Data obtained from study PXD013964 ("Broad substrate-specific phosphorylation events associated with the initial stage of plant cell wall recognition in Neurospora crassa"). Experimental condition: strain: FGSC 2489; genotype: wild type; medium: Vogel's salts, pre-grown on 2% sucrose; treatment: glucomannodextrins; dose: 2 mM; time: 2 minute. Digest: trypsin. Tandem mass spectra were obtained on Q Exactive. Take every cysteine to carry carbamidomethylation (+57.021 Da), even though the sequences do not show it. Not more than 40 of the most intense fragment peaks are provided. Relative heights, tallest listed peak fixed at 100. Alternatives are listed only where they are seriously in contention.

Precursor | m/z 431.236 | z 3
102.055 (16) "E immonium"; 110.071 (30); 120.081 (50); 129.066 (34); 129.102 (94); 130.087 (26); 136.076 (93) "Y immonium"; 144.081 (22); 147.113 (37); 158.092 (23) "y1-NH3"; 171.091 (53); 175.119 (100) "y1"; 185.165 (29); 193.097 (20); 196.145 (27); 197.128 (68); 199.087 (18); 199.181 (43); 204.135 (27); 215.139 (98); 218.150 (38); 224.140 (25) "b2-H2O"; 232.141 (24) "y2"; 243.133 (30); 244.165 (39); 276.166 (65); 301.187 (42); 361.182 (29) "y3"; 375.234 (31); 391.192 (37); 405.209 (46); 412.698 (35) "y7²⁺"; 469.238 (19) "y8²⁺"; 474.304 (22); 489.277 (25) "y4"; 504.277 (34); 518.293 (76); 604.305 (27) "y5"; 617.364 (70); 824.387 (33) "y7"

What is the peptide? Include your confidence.
QIILGYDKEGR
Probability: 0.99

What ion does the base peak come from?
At m/z 175.119: y1, corresponding to the last residue (R), charge 1+.

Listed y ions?
y1, y2, y3, y4, y5, y7 and y8.